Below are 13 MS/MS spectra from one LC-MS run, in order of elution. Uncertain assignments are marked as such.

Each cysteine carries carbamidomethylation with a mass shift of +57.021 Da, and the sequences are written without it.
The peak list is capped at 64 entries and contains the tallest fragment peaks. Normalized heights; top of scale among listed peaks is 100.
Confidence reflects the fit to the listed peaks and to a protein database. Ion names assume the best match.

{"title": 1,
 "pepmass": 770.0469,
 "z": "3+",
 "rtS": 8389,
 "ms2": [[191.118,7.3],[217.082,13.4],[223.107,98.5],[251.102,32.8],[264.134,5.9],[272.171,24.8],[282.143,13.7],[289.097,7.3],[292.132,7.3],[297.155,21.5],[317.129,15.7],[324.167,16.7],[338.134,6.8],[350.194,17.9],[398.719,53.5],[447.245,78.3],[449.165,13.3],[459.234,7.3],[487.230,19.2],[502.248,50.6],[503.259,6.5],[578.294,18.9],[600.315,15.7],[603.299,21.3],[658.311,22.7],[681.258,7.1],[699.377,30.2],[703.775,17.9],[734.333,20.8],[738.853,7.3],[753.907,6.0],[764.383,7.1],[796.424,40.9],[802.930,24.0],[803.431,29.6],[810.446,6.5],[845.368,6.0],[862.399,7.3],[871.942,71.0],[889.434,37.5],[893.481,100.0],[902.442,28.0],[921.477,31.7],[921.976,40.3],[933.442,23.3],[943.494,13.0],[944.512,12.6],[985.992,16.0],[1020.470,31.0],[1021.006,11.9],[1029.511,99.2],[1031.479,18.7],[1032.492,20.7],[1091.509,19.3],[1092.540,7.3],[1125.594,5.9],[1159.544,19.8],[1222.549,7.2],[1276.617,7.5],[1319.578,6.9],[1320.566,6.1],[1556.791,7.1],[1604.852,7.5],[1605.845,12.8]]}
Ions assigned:
- y4, 502.248
- y5 +T, 603.299
- y6 +M, 734.333
- y7 +Q, 862.399
- y8 +A, 933.442
- y9 +V, 1032.492
- y13^2, 764.383
- y15^2 +SQ, 871.942
- y16^2 +V, 921.477
- y17^2 +E, 985.992
- y18^2 +S, 1029.511
- b2 +SY, 251.102
- b3 +S, 338.134
- b11, 1276.617
- y7-NH3, 845.368
- y18-NH3^2, 1021.006
- b4-H2O, 449.165
- b14-H2O, 1556.791
- a2, 223.107
- y16^2 13C, 921.976
Plausible peptides:
* SYSEVSQRPELVAQMTPEEK | 99%
Taxon: Homo sapiens

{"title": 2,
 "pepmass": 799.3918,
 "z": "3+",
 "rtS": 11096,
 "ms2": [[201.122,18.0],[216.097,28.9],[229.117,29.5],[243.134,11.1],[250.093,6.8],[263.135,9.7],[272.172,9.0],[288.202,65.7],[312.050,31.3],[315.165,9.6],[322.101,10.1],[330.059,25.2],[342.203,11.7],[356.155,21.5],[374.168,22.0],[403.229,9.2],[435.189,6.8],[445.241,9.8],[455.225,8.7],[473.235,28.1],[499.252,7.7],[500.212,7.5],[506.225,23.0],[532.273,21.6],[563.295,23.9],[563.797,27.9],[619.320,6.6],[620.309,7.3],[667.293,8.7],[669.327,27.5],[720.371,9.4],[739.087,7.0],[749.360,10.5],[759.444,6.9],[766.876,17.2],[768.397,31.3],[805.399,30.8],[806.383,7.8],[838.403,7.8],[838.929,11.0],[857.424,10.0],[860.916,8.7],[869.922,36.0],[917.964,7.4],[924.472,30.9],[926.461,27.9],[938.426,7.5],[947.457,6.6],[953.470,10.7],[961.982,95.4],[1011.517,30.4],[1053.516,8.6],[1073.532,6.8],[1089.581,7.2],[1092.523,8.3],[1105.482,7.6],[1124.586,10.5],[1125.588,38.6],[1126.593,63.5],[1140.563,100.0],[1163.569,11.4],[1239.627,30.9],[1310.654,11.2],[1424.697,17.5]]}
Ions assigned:
- y2 +LR, 288.202
- y3 +D, 403.229
- y4 +E, 532.273
- y5 +H, 669.327
- y6 +V, 768.397
- y8 +GV, 924.472
- y9 +E, 1053.516
- y10 +S, 1140.563
- y11 +V, 1239.627
- y11^2, 620.309
- y12 +A, 1310.654
- y13 +N, 1424.697
- y15^2 +NA, 805.399
- y16^2 +E, 869.922
- y17^2 +L, 926.461
- y18^2 +A, 961.982
- y19^2 +V, 1011.517
- b4, 374.168
- b5 +V, 473.235
- y16-H2O^2, 860.916
- y17-NH3^2, 917.964
- b4-H2O, 356.155
- b5-H2O, 455.225
- b10-H2O, 953.470
- a5, 445.241
- internal DL-CO, 201.122
- internal SQ, 216.097
- internal DL, 229.117
- internal LE, 243.134
- internal SQV, 315.165
Plausible peptides:
* ASSQVALENANAVSEGVVHEDLR as its M+1 isotope | 90%
Taxon: Homo sapiens

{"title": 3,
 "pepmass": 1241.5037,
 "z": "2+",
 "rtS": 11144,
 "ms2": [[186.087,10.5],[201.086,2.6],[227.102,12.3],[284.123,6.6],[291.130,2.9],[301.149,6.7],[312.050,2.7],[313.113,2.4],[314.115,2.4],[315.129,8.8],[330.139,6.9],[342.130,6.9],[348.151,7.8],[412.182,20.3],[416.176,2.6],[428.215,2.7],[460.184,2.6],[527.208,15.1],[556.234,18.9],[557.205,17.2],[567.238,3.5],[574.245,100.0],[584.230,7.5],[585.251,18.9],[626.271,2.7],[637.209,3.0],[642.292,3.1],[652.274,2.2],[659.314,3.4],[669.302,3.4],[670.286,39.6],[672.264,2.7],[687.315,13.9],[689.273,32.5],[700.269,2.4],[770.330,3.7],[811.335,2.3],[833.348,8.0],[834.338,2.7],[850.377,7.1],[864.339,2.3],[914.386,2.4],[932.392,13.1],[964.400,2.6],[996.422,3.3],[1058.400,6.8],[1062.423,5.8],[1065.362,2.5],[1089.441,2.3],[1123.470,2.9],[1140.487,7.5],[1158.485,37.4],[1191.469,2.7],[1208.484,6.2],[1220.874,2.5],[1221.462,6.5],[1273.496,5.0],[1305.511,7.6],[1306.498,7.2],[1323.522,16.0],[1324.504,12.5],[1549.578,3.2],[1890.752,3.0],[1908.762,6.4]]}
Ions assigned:
- y3 +QGS, 291.130
- y4 +G, 348.151
- y6 +PE, 574.245
- y7 +D, 689.273
- y10 +GSV, 932.392
- y12 +PE, 1158.485
- y13 +D, 1273.496
- b4, 460.184
- b6 +NI, 687.315
- b7 +Y, 850.377
- b10 +NDE, 1208.484
- b11 +D, 1323.522
- y4-H2O, 330.139
- y6-H2O, 556.234
- y8-H2O, 770.330
- y10-H2O, 914.386
- y12-H2O, 1140.487
- b3-NH3, 314.115
- b5-NH3, 557.205
- b6-H2O, 669.302
- b6-NH3, 670.286
- b7-NH3, 833.348
- b9-NH3, 1062.423
- b10-NH3, 1191.469
- b11-H2O, 1305.511
- b11-NH3, 1306.498
- b17-NH3, 1890.752
- a6, 659.314
- internal GQ, 186.087
- internal AE, 201.086
- internal PE, 227.102
- internal PEG, 284.123
- internal AEN, 315.129
- internal EDP, 342.130
- internal PEGQ, 412.182
- internal AENI, 428.215
- internal PEGSVD, 585.251
Plausible peptides:
* QMAENIYNDEDPEGSVDPEGQGS as its M+1 isotope | 90%
Taxon: Homo sapiens

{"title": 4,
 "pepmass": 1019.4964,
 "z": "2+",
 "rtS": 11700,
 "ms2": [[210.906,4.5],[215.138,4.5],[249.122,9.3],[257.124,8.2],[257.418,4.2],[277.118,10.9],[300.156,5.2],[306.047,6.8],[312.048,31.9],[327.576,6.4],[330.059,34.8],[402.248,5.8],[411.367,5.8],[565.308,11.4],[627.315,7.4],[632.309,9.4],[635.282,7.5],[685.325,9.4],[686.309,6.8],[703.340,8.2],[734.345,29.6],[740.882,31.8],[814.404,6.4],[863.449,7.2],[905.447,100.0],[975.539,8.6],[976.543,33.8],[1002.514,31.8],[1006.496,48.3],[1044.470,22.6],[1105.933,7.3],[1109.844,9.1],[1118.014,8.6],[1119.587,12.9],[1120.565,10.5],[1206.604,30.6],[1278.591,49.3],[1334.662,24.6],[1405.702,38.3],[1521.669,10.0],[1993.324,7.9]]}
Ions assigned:
- y3 +NLR, 402.248
- y4 +Y, 565.308
- y7 +PQD, 905.447
- y8 +T, 1006.496
- y9 +L, 1119.587
- y10 +S, 1206.604
- y11 +Q, 1334.662
- y12 +A, 1405.702
- b2 +EF, 277.118
- b5 +VQQ, 632.309
- b6 +A, 703.340
- b6-H2O, 685.325
- b6-NH3, 686.309
- a2, 249.122
- internal LT, 215.138
- internal QQ, 257.124
Plausible peptides:
* EFVQQAQSLTPQDYNLR as its M+1 isotope | 90%
Taxon: Homo sapiens

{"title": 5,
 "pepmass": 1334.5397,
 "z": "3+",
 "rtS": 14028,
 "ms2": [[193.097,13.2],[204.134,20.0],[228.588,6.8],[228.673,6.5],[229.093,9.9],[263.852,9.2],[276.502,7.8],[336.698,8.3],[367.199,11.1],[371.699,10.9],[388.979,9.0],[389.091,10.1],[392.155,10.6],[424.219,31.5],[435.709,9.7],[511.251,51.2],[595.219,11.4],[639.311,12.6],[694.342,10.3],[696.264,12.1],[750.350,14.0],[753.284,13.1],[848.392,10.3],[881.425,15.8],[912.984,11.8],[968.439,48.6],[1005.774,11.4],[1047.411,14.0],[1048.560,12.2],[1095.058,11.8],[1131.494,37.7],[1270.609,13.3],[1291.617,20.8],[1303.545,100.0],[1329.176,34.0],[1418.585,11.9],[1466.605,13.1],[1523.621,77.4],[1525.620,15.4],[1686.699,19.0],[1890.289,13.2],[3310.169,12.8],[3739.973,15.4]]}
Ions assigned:
- y2 +GK, 204.134
- y3 +Y, 367.199
- y4 +G, 424.219
- y5 +S, 511.251
- y6 +Q, 639.311
- y8 +NQ, 881.425
- y9 +S, 968.439
- y10 +Y, 1131.494
- y12 +GD, 1303.545
- y13 +Y, 1466.605
- y14 +G, 1523.621
- y15 +Y, 1686.699
- b10, 1047.411
- y7-NH3, 750.350
- b7-NH3, 753.284
- a2, 193.097
- internal NN, 229.093
- internal YNN, 392.155
Plausible peptides:
* GYNSQGYGGYGGYDYTGYNNYYGYGDYSNQQSGYGK as its M+1 isotope | 65%
* GYNSQGYGGYGGYDYTGYN(+0.98)NYYGYGDYSNQQSGYGK | 10%
* GYNSQGYGGYGGYDYTGYNN(+0.98)YYGYGDYSNQQSGYGK | 10%
Taxon: Homo sapiens

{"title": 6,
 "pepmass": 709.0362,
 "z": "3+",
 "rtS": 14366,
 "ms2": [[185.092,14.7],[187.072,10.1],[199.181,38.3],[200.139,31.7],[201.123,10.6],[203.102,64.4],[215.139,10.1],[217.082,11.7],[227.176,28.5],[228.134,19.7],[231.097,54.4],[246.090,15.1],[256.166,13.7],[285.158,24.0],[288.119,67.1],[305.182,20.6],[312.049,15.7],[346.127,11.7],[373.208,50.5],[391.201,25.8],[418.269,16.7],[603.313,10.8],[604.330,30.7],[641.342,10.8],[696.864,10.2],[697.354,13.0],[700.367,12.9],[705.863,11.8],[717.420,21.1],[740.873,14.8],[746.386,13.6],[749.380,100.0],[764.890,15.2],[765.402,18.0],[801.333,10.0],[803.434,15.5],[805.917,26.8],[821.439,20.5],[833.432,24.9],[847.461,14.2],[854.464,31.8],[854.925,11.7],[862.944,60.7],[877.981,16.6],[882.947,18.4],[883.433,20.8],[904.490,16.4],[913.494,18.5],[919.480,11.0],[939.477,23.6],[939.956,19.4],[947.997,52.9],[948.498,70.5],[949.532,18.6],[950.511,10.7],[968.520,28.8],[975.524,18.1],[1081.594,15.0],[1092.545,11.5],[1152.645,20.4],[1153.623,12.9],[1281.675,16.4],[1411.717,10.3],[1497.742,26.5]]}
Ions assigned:
- y3 +GTK, 305.182
- y4 +I, 418.269
- y6 +GE, 604.330
- y7 +L, 717.420
- y8 +H, 854.464
- y9 +N, 968.520
- y10 +L, 1081.594
- y11 +A, 1152.645
- y12 +E, 1281.675
- y12^2, 641.342
- y13^2 +E, 705.863
- y14 +S, 1497.742
- y14^2, 749.380
- y15^2 +I, 805.917
- y16^2 +N, 862.944
- y17^2 +I, 919.480
- y18^2 +G, 947.997
- b2 +TE, 231.097
- b3 +G, 288.119
- b18^2, 939.477
- y4-NH3^2, 201.123
- y9-H2O, 950.511
- y13-H2O^2, 696.864
- y14-NH3^2, 740.873
- b7-H2O, 697.354
- a2, 203.102
- internal EG, 187.072
- internal IN-CO, 200.139
- internal SE, 217.082
- internal IN, 228.134
- internal GIN, 285.158
- y18^2 13C, 948.498
Plausible peptides:
* TEGINISEEALNHLGEIGTK | 99%
Taxon: Homo sapiens

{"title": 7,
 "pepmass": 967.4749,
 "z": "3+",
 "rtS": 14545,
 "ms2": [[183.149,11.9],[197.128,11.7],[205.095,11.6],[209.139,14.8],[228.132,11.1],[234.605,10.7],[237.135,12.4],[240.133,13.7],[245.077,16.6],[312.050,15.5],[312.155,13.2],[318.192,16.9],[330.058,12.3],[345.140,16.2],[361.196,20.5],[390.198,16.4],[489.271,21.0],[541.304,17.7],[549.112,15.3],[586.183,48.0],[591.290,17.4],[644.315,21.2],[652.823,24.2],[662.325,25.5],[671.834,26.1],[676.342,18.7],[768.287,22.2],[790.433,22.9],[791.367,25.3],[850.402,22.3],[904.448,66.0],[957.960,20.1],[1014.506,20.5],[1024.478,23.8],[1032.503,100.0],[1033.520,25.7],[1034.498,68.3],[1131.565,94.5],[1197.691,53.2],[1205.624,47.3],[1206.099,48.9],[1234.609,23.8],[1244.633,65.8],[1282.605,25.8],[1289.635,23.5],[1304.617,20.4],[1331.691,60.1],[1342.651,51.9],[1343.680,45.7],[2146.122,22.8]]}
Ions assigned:
- y2 +WR, 361.196
- y4 +TE, 591.290
- y5 +A, 662.325
- y6 +E, 791.367
- y7 +L, 904.448
- y8 +Q, 1032.503
- y9 +V, 1131.565
- y11 +SL, 1331.691
- b20^2, 1206.099
- y5-H2O, 644.315
- y8-H2O, 1014.506
- y16-H2O^2, 957.960
- internal ESQ, 345.140
Plausible peptides:
* (+42.01)-KWRPDSRESQEQSLVQLEATEWR | 90%
Taxon: Homo sapiens

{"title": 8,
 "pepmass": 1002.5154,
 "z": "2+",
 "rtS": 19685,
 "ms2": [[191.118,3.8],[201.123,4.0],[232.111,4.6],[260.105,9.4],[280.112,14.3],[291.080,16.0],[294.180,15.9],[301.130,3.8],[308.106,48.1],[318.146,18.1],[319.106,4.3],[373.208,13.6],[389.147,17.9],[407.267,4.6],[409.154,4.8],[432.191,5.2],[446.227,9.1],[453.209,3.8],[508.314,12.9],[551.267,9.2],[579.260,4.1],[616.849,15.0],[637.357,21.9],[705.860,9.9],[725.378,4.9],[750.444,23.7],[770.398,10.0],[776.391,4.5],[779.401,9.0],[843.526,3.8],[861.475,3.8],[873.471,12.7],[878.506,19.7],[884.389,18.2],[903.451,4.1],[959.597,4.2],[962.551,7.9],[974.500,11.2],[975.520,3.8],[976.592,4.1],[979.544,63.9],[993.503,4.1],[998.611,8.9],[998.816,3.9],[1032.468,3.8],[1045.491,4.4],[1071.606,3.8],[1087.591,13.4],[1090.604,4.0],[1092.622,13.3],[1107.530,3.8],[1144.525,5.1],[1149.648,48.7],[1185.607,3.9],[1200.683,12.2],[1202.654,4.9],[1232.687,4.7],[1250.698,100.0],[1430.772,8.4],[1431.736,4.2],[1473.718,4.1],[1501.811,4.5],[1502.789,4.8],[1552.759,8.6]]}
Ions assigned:
- y2 +FK, 294.180
- y3 +L, 407.267
- y4 +T, 508.314
- y5 +E, 637.357
- y6 +I, 750.444
- y7 +Q, 878.506
- y8 +T, 979.544
- y9 +L, 1092.622
- y10 +G, 1149.648
- y11 +T, 1250.698
- y12^2 +C, 705.860
- y13^2 +F, 779.401
- y7-NH3, 861.475
- y11-H2O, 1232.687
- y11-H2O^2, 616.849
- y13-H2O^2, 770.398
- precursor-H2O^2, 993.503
- internal FC-CO, 280.112
- internal FC, 308.106
- internal CTG, 319.106
- internal TGLT, 373.208
- internal FCT, 409.154
- internal CTGL, 432.191
Plausible peptides:
* (+42.01)-FTRFCTGLTQIETLFK | 99%
Taxon: Homo sapiens

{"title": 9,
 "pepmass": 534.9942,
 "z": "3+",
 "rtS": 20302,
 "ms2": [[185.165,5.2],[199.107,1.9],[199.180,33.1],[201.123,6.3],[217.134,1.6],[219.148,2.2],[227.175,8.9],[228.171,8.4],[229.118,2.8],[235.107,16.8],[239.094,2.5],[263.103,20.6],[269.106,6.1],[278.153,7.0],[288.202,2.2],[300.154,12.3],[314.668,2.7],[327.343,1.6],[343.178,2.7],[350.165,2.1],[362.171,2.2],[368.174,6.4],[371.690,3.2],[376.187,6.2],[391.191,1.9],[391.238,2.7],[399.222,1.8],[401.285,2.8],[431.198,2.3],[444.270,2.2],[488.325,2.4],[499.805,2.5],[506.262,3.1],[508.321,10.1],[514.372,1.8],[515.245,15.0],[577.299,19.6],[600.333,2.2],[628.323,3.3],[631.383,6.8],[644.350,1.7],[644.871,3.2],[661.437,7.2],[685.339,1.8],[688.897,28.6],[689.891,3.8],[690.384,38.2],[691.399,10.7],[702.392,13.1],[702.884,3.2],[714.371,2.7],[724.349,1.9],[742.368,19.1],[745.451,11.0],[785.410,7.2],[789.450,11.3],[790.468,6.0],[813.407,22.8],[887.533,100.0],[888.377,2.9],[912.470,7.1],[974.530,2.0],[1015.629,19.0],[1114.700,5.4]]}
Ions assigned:
- y2 +LR, 288.202
- y3 +L, 401.285
- y4 +L, 514.372
- y5 +F, 661.437
- y7 +PE, 887.533
- y7^2, 444.270
- y8 +K, 1015.629
- y8^2, 508.321
- y9 +V, 1114.700
- y10^2 +F, 631.383
- y11^2 +D, 688.897
- y12^2 +L, 745.451
- b2 +LL, 227.175
- y8-NH3^2, 499.805
- a2, 199.180
- internal LD-CO, 201.123
- internal VK, 228.171
- internal LD, 229.118
- internal DF-CO, 235.107
- internal DF, 263.103
- internal DFV, 362.171
- internal LDF, 376.187
- internal PEFLL, 600.333
Plausible peptides:
* LLDFVKPEFLLLR | 99%
Taxon: Homo sapiens

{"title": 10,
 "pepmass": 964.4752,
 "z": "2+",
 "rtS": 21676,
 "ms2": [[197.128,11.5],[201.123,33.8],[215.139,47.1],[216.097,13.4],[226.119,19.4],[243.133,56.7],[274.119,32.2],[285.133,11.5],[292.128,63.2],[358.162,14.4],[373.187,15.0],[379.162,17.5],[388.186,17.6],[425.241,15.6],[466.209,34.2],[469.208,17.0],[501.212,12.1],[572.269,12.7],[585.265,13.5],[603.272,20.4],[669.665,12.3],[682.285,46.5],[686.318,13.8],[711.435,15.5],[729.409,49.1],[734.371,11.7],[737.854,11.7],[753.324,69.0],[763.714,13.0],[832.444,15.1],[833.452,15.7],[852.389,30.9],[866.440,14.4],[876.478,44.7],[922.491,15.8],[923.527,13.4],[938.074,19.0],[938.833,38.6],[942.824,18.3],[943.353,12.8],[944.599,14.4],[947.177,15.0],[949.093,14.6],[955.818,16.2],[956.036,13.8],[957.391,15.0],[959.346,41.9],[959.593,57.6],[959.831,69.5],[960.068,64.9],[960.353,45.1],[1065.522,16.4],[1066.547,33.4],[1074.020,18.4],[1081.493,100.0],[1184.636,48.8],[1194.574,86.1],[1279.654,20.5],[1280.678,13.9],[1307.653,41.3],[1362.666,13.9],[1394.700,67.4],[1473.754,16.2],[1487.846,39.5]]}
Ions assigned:
- y3 +HFY, 466.209
- y5 +SE, 682.285
- y6 +A, 753.324
- y7 +V, 852.389
- y9 +TQ, 1081.493
- y10 +L, 1194.574
- y11 +L, 1307.653
- y12 +S, 1394.700
- b2 +EL, 243.133
- b6, 734.371
- b3-H2O, 388.186
- b5-H2O, 603.272
- a2, 215.139
- internal YQS, 379.162
- internal SEHF, 501.212
Plausible peptides:
* ELYQSLLTQVASEHFY | 99%
Taxon: Homo sapiens

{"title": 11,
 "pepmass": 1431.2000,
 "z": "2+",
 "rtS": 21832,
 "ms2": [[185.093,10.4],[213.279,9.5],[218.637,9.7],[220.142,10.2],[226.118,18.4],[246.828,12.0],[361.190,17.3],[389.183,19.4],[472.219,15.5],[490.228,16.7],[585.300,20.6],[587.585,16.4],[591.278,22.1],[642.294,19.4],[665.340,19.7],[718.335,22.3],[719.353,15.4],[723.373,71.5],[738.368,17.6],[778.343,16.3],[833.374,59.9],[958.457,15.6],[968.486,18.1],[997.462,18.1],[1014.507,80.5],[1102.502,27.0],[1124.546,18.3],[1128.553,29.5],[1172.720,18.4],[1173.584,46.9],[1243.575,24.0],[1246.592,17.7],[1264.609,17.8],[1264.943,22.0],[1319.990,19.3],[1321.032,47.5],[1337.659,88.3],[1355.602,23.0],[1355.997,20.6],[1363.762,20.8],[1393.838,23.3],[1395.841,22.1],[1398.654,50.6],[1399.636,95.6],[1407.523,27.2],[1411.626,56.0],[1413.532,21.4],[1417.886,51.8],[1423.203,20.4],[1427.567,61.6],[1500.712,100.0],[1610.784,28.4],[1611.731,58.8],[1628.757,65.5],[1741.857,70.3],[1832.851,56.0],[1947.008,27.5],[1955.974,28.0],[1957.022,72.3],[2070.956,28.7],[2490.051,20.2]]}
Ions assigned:
- y6, 723.373
- y9 +PGH, 1014.507
- y10 +N, 1128.553
- y11 +D, 1243.575
- y14 +TGV, 1500.712
- y15 +Q, 1628.757
- y16 +I, 1741.857
- y19 +DDV, 2070.956
- y15-NH3, 1611.731
- b11-H2O, 1102.502
- internal PSGF, 389.183
- internal PSGFT, 490.228
- internal PGHPYI, 665.340
Plausible peptides:
* STPSGFTLDDVIQTGVDNPGHPYIMTV | 90%
Taxon: Homo sapiens

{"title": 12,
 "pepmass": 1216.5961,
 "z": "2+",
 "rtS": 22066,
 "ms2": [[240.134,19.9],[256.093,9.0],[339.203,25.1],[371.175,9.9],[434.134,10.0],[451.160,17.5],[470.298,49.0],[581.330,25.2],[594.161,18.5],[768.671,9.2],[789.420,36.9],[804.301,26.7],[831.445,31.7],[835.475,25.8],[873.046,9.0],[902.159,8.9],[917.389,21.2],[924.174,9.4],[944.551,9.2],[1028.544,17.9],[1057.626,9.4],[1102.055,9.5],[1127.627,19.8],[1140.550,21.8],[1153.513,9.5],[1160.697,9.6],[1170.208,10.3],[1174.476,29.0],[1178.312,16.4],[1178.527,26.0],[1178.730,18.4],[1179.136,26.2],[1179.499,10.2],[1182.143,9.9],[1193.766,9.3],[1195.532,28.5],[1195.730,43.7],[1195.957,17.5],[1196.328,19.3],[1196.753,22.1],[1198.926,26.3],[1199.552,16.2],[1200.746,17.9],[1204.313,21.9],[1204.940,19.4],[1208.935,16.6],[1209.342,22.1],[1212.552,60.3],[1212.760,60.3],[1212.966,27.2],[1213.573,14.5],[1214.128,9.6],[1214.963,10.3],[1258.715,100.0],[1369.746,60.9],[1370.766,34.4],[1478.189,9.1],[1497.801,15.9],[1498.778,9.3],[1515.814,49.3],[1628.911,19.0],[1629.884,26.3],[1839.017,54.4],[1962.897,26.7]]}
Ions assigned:
- y5, 470.298
- y8 +HDL, 835.475
- y11^2 +NIV, 581.330
- y12 +P, 1258.715
- y14 +EQ, 1515.814
- y15 +L, 1628.911
- y17 +PL, 1839.017
- b4, 434.134
- b5 +C, 594.161
- b7 +PL, 804.301
- b8 +L, 917.389
- b10 +EQ, 1174.476
- b17, 1962.897
- y13-NH3, 1369.746
- y14-H2O, 1497.801
- y14-NH3, 1498.778
- b3-H2O, 256.093
- internal PAA, 240.134
- internal PAAV, 339.203
- internal CPL, 371.175
Plausible peptides:
* DSACCPLLEQPNIVHDLPAAVL | 90%
Taxon: Homo sapiens

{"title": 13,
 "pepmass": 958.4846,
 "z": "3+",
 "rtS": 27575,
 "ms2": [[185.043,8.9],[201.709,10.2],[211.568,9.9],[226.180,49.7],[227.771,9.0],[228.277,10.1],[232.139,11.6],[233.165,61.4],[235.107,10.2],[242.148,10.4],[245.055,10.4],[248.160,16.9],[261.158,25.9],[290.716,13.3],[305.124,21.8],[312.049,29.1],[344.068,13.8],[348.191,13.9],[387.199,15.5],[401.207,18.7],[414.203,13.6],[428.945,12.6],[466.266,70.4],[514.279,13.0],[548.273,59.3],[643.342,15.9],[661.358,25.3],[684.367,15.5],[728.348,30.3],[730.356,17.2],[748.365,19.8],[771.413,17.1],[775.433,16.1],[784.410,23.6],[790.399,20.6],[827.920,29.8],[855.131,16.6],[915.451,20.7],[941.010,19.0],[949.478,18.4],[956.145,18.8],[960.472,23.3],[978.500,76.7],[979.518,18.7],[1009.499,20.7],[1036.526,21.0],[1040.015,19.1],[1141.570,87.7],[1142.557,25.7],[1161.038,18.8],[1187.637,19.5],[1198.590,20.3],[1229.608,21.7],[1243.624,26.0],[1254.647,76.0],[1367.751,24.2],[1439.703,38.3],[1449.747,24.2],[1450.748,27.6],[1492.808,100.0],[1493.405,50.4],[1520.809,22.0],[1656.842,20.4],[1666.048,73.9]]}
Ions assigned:
- y2 +TK, 248.160
- y4 +AF, 466.266
- y6 +FD, 728.348
- y8 +HL, 978.500
- y9 +Y, 1141.570
- y10 +I, 1254.647
- y11 +I, 1367.751
- y11^2, 684.367
- y13^2 +AE, 784.410
- y14^2 +S, 827.920
- y16-NH3^2, 949.478
- internal IFS, 348.191
Plausible peptides:
* EMADSLGVRIFSAEIIYHLFDAFTK | 90%
Taxon: Homo sapiens

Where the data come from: The sample is from Homo sapiens. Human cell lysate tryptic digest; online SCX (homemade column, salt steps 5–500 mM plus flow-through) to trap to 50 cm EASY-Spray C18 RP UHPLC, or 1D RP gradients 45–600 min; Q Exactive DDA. Fragmentation was carried out by HCD.